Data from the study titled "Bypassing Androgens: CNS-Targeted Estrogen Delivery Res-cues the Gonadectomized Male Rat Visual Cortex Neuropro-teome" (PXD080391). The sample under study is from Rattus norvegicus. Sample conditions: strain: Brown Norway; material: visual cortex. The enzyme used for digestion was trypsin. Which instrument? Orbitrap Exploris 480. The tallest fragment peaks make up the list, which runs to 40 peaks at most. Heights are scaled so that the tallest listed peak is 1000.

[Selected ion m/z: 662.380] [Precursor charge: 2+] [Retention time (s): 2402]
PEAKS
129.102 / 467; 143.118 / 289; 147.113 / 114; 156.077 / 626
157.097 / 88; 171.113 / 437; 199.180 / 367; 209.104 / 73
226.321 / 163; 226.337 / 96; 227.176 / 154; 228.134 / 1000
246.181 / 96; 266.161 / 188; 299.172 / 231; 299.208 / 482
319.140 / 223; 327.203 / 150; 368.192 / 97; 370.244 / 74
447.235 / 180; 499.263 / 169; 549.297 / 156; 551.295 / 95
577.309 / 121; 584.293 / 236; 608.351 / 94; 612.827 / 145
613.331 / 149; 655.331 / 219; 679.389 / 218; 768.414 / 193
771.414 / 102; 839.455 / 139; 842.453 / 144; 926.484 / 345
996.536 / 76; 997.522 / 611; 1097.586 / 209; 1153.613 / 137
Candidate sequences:
1. LLTGSSYKVEVK (confidence 0.90)
Mods: none | Stretches of unproven order: G4-E10
Peaks accounted for: y1-H2O (129.102), y1 (147.113), a2 (199.180), b2 (227.176), y2 (246.181), y10++ (549.297), y9 (996.536), y10 (1097.586)